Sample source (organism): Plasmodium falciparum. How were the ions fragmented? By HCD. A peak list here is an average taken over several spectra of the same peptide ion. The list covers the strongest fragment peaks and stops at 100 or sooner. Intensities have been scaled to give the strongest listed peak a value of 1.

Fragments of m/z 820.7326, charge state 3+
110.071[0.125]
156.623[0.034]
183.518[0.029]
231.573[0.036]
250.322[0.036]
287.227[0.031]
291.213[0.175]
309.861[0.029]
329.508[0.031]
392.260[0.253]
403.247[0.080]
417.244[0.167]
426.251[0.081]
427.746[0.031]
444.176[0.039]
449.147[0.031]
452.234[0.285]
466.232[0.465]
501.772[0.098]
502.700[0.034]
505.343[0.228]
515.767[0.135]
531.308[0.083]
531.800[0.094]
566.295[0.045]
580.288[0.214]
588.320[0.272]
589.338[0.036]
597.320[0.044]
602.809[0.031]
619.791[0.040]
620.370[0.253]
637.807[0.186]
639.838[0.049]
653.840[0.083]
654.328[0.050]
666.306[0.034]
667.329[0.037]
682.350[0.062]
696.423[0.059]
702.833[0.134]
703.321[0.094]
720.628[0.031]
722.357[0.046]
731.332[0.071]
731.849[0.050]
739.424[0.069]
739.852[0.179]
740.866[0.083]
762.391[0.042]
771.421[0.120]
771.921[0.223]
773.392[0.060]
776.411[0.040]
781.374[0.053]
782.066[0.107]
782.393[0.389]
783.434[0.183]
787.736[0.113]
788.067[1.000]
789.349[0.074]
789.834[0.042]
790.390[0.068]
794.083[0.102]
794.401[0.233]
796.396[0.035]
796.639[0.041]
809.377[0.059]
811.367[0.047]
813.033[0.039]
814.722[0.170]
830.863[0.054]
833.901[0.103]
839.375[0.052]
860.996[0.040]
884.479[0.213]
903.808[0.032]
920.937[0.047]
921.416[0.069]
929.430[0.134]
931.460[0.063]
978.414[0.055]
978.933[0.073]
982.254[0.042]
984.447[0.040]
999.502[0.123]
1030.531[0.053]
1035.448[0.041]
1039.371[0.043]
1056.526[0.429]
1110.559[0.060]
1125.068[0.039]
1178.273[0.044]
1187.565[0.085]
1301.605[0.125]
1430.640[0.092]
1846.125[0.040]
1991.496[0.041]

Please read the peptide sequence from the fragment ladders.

The precursor m/z of 820.7326 at charge 3+ translates to a neutral mass of 2459.176 Da.

Reading from the C-terminal end, the y series starts at water plus a proton (19.018):
y1 291.213: +272.195 = K(+144.10)
y2 392.260: +101.047 = T
y3 505.343: +113.083 = L/I
y4 620.370: +115.027 = D
y5 783.434: +163.064 = Y
y6 884.479: +101.045 = T
y7 999.502: +115.023 = D
y8 1056.526: +57.024 = G
y9 1187.565: +131.039 = M
y10 1301.605: +114.040 = N
y11 1430.640: +129.035 = E
What is left from the last y ion to MH+: 1029.54 = residues left unassigned

The b ions, taken from the N-terminus, build up from a proton (1.007):
b 794.401: +793.394 = residues left unassigned
b 931.460: +137.059 = H
b 1030.531: +99.071 = V

Together the steps give <793.394>HVENMGDTYDLTK[+144.1021], with each open stretch written as its mass. L stands for leucine or isoleucine, which have the same mass.

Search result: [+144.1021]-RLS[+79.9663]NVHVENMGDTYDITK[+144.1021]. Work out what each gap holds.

- [+144.1021]-RLS[+79.9663]NV: calculated 793.397, observed 793.394
Calculated mass 2459.176 Da; observed 2459.176 Da.

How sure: 99%
Peak assignments:
- 110.07: imm H
- 291.21: y(1)
- 392.26: y(2)
- 417.24: b(6)-98^2
- 466.23: b(6)^2
- 505.34: y(3)
- 515.77: b(7)^2
- 580.29: b(8)^2
- 588.32: b(9)-98^2
- 620.37: y(4)
- 653.84: b(10)-98^2
- 682.35: b(11)-98^2
- 696.42: b(5)-98
- 702.83: b(10)^2
- 731.33: b(11)^2
- 783.43: y(5)
- 788.07: prec-98^3
- 790.39: b(13)-98^2
- 794.40: b(5)
- 814.72: prec-18^3
- 830.86: b(13)-17^2
- 833.90: y(13)^2
- 839.38: b(13)^2
- 884.48: y(6)
- 929.43: b(15)-98^2
- 931.46: b(6)
- 978.41: b(15)^2
- 978.93: b(15)^2+i
- 999.50: y(7)
- 1030.53: b(7)
- 1056.53: y(8)
- 1187.57: y(9)
- 1301.61: y(10)
- 1430.64: y(11)